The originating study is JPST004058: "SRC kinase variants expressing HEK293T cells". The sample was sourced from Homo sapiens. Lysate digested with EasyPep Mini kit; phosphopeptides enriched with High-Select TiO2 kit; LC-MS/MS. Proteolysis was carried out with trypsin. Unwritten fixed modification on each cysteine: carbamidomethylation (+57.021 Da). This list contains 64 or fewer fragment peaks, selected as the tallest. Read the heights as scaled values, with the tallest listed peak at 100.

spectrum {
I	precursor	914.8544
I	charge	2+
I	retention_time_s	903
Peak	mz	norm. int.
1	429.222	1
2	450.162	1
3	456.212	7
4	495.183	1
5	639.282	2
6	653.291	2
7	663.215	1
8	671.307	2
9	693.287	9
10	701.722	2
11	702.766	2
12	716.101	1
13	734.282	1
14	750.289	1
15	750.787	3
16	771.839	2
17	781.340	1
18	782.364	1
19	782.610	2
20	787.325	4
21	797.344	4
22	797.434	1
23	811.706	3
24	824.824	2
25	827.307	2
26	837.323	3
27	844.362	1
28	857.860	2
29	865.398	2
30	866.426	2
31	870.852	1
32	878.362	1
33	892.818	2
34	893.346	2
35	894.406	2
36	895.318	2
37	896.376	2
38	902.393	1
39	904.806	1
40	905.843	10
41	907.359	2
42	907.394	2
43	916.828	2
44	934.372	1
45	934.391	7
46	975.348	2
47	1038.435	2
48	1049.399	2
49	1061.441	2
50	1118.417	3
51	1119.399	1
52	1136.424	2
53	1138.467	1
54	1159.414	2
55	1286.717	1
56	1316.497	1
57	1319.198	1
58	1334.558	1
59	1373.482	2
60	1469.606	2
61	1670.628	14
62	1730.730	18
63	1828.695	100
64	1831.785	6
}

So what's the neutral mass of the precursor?
1827.694 Da, the result of (m/z minus 1.00728) times 2.

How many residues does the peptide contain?
It has 18 residues.

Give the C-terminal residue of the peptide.
Arginine [R].

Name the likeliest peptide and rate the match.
{"ASPAEGSAGS(+79.97)PGSPTCCR": "95%"}

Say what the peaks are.
456.212 b5, 495.183 y3, 653.291 b8-H2O, 671.307 b8, 693.287 y5, 797.344 b10-H3PO4, 827.307 y16-NH3++, 837.323 y7, 894.406 b11-H3PO4, 895.318 b10, 905.843 prec-H2O++, 934.391 y8, 1038.435 b13-H3PO4, 1049.399 b12, 1118.417 b13-H2O, 1136.424 b13, 1316.497 y12, 1373.482 y13, 1670.628 y16